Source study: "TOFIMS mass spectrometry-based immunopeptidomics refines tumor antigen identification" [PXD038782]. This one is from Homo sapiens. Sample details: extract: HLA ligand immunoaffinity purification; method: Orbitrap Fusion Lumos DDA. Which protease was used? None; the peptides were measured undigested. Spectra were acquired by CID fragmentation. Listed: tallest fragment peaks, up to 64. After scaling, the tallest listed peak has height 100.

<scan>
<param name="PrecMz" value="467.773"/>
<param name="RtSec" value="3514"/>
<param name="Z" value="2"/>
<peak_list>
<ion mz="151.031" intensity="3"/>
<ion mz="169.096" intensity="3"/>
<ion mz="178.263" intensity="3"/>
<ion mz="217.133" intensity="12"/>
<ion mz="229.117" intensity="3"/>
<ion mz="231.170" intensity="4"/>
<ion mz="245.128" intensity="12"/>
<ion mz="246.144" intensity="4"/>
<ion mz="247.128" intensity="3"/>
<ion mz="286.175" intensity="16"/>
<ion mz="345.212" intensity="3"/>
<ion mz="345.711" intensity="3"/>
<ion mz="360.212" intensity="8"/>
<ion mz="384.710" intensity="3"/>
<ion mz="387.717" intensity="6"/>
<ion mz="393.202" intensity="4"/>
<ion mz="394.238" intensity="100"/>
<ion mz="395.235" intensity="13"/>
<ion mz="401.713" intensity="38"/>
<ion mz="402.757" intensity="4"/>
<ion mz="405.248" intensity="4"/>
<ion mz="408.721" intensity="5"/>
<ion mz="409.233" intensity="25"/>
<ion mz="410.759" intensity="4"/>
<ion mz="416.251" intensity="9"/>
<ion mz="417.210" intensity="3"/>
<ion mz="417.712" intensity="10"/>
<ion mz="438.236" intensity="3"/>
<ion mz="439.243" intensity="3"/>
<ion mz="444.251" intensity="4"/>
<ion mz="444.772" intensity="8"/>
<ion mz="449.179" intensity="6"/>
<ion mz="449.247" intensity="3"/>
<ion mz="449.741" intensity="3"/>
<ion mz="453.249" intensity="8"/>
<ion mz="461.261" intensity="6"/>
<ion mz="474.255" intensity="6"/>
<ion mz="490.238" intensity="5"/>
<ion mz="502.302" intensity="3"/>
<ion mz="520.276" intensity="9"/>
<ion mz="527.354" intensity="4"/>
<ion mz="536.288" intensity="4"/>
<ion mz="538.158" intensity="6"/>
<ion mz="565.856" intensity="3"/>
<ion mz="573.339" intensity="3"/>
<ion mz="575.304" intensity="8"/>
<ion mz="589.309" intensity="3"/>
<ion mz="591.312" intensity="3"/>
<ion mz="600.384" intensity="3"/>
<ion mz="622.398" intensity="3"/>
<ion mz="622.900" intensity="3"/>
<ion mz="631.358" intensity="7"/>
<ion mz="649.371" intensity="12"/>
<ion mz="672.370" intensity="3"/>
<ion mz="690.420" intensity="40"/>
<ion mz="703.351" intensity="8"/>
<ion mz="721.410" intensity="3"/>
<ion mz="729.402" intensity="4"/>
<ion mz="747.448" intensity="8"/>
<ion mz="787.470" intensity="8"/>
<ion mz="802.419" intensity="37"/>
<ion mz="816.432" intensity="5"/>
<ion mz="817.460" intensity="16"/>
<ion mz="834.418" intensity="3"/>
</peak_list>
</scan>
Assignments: 286.18 [y3 +PAV], 527.35 [y5 +KI], 690.42 [y6 +Y], 345.71 [y6++], 787.47 [y7 +P], 394.24 [y7++], 245.13 [b2 +FP], 536.29 [b4 +YK], 649.37 [b5 +I], 817.46 [b7 +PA], 409.23 [b7++], 631.36 [b5-H2O], 729.40 [b6-NH3], 217.13 [a2], 169.10 [internal-PA], 405.25 [internal-YKI], 502.30 [internal-PYKI]
Peptide call: FPYKIPAV (confidence 0.99)
Mods: none | Theoretical neutral mass: 933.5324 Da | Matched intensity: 49% | Cleavages seen: 6 of 7 | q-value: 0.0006 | From protein: Cytoplasmic dynein 1 light intermediate chain 1 (DYNC1LI1, Q9Y6G9) | Position in protein: 307-314 | Taxon: Homo sapiens | Order not shown by the fragments: P6-A7
Another precursor seems to contribute: DAFRVNVI, charge 2, m/z 467.26; its peaks: 231.17 [y2], 345.21 [y3], 490.24 [b4], 589.31 [b5], 600.38 [y5], 703.35 [b6], 747.45 [y6], 802.42 [b7]